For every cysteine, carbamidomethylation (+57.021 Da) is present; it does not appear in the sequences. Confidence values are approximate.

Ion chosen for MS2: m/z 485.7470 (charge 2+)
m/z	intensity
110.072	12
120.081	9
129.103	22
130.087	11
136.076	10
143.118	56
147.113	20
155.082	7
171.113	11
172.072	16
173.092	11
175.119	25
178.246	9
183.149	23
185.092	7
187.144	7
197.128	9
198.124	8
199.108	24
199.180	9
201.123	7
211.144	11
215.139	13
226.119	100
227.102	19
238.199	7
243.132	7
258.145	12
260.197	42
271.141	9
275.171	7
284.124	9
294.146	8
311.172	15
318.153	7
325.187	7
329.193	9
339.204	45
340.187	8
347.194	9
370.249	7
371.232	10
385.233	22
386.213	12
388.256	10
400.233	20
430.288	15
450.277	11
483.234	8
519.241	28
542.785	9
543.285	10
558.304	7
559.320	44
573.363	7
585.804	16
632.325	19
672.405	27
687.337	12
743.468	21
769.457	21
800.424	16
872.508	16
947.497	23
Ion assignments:
129.103  y1-H2O
130.087  y1-NH3
147.113  y1
258.145  y2-NH3
275.171  y2
311.172  a3
519.241  y4
632.325  y5
Interpretation: [Gln->pyro-Glu]-QNIIDEQK
Match confidence: 90%
Modified residues: cyclisation to pyroglutamate on the N-terminus
Chemical formula: C41H67N11O16
Error: +2.8 ppm
Intensity explained: 13%
Bond coverage: 4 of 7
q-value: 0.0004
Precursor neutral mass: 969.479 Da
Looks chimeric with: GIPTHFIEQTGPR [z=3] - b2 171.113, y1 175.119, y3 329.193, y6 687.337, y7 800.424, y8 947.497

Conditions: Sample origin: Moorella thermoacetica ATCC 39073. Experimental condition: strain: ATCC 39073. Proteolysis: trypsin. Setup: Orbitrap Fusion Lumos, HCD.